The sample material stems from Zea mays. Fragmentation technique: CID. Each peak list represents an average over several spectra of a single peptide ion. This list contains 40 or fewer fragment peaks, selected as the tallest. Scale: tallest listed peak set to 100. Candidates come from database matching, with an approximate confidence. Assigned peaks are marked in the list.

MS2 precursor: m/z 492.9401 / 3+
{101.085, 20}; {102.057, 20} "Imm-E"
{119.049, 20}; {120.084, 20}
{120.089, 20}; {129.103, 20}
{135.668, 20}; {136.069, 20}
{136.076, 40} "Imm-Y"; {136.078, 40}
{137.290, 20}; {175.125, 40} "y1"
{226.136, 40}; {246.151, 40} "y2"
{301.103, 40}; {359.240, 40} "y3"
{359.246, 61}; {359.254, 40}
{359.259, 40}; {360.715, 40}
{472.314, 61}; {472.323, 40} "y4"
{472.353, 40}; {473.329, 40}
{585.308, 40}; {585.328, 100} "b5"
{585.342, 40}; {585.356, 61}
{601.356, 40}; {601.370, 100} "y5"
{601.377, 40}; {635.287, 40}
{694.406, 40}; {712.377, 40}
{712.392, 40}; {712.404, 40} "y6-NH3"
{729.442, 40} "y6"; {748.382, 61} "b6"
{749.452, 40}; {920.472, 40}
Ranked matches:
* DKLDLYQELLAR 0.99
PTMs: none; Chemical formula: C66H109N17O21; Bond coverage: 7 of 11; Order not fixed by the main ion series: D1-L5